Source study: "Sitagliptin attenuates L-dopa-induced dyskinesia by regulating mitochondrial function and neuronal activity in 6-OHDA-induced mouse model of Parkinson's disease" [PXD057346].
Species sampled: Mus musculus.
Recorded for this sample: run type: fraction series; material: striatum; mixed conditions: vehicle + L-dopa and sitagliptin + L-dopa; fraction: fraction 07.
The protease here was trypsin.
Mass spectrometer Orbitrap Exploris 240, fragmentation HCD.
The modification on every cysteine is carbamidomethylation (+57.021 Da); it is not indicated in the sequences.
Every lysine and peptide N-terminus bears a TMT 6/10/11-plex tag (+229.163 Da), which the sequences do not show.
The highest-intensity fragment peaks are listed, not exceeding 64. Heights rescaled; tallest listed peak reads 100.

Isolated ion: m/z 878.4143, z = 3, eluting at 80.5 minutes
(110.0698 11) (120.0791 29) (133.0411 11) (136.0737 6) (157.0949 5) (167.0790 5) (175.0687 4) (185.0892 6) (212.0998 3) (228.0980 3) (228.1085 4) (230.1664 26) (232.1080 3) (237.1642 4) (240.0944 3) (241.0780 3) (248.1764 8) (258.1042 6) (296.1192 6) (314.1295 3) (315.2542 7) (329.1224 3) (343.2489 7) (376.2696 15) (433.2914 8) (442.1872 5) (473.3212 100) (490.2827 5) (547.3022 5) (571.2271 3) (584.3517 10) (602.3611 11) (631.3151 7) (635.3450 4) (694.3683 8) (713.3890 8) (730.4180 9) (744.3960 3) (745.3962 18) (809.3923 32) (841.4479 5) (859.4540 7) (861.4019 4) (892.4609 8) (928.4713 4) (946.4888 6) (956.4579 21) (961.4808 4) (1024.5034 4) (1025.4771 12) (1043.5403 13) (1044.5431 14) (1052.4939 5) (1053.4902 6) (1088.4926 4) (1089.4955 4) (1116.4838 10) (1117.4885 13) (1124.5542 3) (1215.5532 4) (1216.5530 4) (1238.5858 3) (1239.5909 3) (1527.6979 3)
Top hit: IM(+15.99)GFDFCVSSSNPSEQEPK
P(correct): 99%
Modified residues: oxidation on M2; Calculated monoisotopic mass: 2632.2555 Da; Precursor error: -13.1 ppm; Matched intensity: 84%; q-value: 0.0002; From protein: SCY1-like protein 2 (Scyl2, Q8CFE4); Location: 194-212; Observed mass: 2632.221 Da; Order not shown by the fragments: S9-N12
Fragment annotation: 376.2696 y1, 473.3212 y2, 237.1642 y2²⁺, 602.3611 y3, 730.4180 y4, 859.4540 y5, 946.4888 y6, 1043.5403 y7, 343.2489 b1, 490.2827 b2, 547.3022 b3, 694.3683 b4, 809.3923 b5, 956.4579 b6, 1116.4838 b7, 1215.5532 b8, 584.3517 y3-H2O, 713.3890 y4-NH3, 841.4479 y5-H2O, 928.4713 y6-H2O, 745.3962 b5-CH4SO, 892.4609 b6-CH4SO, 1052.4939 b7-CH4SO, 1238.5858 b9-CH4SO, 315.2542 a1, 1088.4926 a7, 157.0949 internal-PS-CO, 167.0790 internal-PS-H2O, 175.0687 internal-SS, 185.0892 internal-PS, 212.0998 internal-NP, 240.0944 internal-EQ-H2O, 258.1042 internal-EQ, 296.1192 internal-PSE-H2O, 314.1295 internal-PSE, 442.1872 internal-PSEQ, 571.2271 internal-PSEQE, 120.0791 imm(F), 133.0411 imm(C(cam)), 230.1664 whole tag, 1044.5431 y7 iso1, 1053.4902 b7-CH4SO iso1, 1089.4955 a7 iso1, 1117.4885 b7 iso1, 1216.5530 b8 iso1, 1239.5909 b9-CH4SO iso1